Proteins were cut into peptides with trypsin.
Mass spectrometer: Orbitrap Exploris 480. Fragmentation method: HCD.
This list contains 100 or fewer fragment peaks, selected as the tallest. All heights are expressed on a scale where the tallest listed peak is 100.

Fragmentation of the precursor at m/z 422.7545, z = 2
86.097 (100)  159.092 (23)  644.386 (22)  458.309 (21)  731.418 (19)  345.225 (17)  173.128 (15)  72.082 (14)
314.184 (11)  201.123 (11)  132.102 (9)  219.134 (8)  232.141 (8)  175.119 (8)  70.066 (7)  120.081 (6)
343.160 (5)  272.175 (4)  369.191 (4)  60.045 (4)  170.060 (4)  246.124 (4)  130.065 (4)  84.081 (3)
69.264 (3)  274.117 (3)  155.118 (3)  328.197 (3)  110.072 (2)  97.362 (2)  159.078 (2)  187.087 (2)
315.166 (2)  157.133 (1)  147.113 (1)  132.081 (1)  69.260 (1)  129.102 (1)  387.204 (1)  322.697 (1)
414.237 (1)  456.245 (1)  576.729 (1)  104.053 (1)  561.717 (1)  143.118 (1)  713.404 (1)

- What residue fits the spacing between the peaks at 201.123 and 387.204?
  Difference 186.081, in line with tryptophan (W) (residue mass 186.079).

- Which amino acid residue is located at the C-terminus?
  R = arginine.

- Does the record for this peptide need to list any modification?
  Negative.

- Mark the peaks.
  86.097 → immonium L/I
159.092 → immonium W
644.386 → y5
458.309 → y4
731.418 → y6
345.225 → y3
173.128 → a2
314.184 → y5-NH3²⁺
201.123 → b2
232.141 → y2
175.119 → y1
369.191 → b3-H2O
60.045 → immonium S
246.124 → SW-CO internal
274.117 → SW internal
328.197 → y3-NH3
387.204 → b3
322.697 → y5²⁺
414.237 → precursor-NH3²⁺
713.404 → y6-H2O

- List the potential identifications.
  LSWLLGR
Posterior probability: 95%

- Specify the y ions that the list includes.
  y1, y2, y3, y4, y5 and y6.

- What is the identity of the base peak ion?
  The ion immonium L/I gives the peak at m/z 86.097; it corresponds to the immonium ion of leucine or isoleucine.

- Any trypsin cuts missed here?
  Count: 0.

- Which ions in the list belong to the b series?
  b2 and b3.